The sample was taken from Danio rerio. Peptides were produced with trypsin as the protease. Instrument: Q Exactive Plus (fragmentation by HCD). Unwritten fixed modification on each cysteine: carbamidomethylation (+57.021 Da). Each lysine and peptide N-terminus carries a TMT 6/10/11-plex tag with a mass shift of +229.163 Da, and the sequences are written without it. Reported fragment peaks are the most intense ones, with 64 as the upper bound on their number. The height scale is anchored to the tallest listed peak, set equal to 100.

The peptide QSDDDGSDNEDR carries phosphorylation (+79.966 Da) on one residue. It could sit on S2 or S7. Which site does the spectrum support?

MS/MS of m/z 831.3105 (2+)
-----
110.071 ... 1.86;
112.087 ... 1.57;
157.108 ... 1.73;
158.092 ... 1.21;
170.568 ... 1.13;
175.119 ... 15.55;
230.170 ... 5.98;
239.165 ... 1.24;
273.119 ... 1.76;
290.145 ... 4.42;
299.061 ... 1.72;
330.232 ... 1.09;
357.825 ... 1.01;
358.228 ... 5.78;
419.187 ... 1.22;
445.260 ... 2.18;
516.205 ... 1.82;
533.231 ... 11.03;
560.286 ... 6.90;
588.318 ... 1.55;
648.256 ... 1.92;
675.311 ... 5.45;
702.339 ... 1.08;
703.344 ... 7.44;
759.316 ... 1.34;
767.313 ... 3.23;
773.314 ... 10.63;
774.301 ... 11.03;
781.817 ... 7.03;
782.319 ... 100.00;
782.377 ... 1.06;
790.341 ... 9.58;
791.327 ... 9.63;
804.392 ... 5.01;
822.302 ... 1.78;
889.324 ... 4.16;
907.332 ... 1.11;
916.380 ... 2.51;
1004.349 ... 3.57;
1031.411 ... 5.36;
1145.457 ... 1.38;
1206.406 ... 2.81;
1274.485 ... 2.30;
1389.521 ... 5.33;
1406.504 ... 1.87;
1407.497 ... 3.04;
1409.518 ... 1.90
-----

ion(s): b3 at 560.286, b4 at 675.311 and b5 at 790.341 | fits: S7 | does not fit: S2. The location is S7: QSDDDGS(+79.97)DNEDR.

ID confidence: near certain, 99%
Identified fragments: imm R-NH3 112.087, y1-H2O 157.108, y1-NH3 158.092, y1 175.119, intact tag 230.170, y2-NH3 273.119, y2 290.145, a1 330.232, b1 358.228, y3 419.187, b2 445.260, y4-NH3 516.205, y4 533.231, b3 560.286, y5 648.256, b4 675.311, b5-NH3 773.314, y7-H3PO4 774.301, parent-H3PO4 2+ 782.319, b5 790.341, parent-H2O 2+ 822.302, y8-H3PO4 889.324, b7-H3PO4 916.380, y9-H3PO4 1004.349, b8-H3PO4 1031.411, b9-H3PO4 1145.457, y11-H3PO4 1206.406, b10-H3PO4 1274.485, b11-H3PO4 1389.521